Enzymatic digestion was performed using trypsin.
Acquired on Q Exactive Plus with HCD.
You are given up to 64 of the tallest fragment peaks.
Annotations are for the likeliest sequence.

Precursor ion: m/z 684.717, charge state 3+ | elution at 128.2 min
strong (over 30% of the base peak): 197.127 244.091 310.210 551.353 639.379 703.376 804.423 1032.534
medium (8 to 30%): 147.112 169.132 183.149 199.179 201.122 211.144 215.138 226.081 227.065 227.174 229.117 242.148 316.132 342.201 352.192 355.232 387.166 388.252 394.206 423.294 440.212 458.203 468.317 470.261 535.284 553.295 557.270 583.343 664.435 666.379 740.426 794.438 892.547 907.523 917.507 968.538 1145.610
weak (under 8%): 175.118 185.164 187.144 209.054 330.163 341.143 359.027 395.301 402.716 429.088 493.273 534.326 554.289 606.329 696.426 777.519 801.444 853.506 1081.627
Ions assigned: y1 +K (147.112) | y4 +AAV (388.252) | y5 +M(ox) (535.284) | y6 +A (606.329) | y7 +P (703.376) | y7 2+ (352.192) | y8 +T (804.423) | y8 2+ (402.716) | y9 +I (917.507) | y10 +D (1032.534) | y11 +L (1145.610) | b2 +DQ (244.091) | b3 +P (341.143) | b4 +V (440.212) | b5 +I (553.295) | b6 +L (666.379) | b7 +Q (794.438) | b8 +L (907.523) | y7-CH4SO (639.379) | y8-CH4SO (740.426) | y8-NH3 2+ (394.206) | y9-CH4SO (853.506) | y10-CH4SO (968.538) | b2-H2O (226.081) | b2-NH3 (227.065) | PV-CO internal (169.132) | IT-CO internal (187.144) | PV internal (197.127) | IL-CO internal (199.179) | LD-CO internal (201.122) | IT internal (215.138) | IL internal (227.174) | LD internal (229.117) | LQ internal (242.148) | PVI internal (310.210) | PAM(ox) internal (316.132) | DIT internal (330.163) | LLD internal (342.201) | ILQ internal (355.232) | PAM(ox)A internal (387.166) | PVIL internal (423.294) | PAM(ox)AA internal (458.203) | ILQL internal (468.317) | QLLD internal (470.261) | PVILQ internal (551.353) | PAM(ox)AAV internal (557.270) | PVILQL internal (664.435)
Rank 1: DQPVILQLLDITPAM(ox)AAVK
Confidence in the match: 99%
Runners-up: -
Modified residues: oxidation on M15 | Formula: C92H158N22O28S | Calculated monoisotopic mass: 2051.1337 Da | Share of listed intensity explained: 87% | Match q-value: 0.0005 | Measured neutral mass: 2051.129 Da | Order not fixed by the main ion series: D1-Q2, A16-V18